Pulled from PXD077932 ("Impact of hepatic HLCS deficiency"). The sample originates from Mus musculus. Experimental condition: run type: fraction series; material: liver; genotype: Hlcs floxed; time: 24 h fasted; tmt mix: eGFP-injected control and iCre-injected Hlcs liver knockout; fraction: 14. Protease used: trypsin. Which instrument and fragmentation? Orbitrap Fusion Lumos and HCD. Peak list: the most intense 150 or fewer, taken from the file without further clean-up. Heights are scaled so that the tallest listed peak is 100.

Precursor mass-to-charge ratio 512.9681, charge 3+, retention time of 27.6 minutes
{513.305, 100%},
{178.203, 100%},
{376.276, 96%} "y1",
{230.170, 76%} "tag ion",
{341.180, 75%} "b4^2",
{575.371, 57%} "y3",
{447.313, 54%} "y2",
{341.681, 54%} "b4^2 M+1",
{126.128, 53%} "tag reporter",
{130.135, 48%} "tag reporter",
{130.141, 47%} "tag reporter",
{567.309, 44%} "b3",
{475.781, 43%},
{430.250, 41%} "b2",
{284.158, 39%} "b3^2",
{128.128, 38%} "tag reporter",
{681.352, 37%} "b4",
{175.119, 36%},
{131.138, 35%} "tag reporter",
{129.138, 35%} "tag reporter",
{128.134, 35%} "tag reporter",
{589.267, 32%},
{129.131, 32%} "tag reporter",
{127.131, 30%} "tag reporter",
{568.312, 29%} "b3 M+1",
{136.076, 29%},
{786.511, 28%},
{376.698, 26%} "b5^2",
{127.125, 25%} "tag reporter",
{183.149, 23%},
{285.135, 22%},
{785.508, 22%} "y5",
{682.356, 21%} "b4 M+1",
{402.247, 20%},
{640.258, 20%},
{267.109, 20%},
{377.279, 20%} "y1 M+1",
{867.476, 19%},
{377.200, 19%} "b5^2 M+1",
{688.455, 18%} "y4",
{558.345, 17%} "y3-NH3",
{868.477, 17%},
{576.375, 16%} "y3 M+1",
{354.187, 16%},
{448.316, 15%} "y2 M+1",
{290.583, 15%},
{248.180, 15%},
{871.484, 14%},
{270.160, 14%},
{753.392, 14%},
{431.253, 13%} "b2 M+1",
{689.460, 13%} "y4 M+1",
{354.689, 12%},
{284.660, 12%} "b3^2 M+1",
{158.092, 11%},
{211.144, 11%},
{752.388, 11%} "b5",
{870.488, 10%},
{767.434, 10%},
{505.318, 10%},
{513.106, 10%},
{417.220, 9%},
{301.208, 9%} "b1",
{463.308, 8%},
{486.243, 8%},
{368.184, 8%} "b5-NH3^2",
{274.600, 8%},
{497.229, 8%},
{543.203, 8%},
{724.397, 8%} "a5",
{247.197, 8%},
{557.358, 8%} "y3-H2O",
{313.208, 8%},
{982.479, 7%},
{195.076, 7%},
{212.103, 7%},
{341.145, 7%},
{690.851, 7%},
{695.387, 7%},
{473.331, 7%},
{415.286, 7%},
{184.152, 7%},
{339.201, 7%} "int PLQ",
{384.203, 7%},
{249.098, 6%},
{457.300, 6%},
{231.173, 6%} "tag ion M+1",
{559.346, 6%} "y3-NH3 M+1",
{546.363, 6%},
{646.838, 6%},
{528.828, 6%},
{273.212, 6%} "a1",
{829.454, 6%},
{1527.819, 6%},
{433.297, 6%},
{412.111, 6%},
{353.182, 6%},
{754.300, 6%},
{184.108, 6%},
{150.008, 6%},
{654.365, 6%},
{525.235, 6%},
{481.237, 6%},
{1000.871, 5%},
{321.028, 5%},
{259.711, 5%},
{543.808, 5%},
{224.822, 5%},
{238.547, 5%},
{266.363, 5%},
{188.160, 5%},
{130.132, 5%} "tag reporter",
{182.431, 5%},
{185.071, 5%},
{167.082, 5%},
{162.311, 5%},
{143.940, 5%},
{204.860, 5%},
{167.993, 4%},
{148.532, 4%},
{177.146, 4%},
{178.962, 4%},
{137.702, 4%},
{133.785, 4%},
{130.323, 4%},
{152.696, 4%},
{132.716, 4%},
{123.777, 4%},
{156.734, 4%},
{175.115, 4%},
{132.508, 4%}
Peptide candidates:
- (tmt)-AEHNAPLQAK(tmt)	0.99
Elemental formula: C62[13C]8H115N17[15N]2O19; Intensity explained: 55%; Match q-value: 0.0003; Protein's organism: Mus musculus; Precursor neutral mass: 1535.882 Da; Residues the ladder does not order: none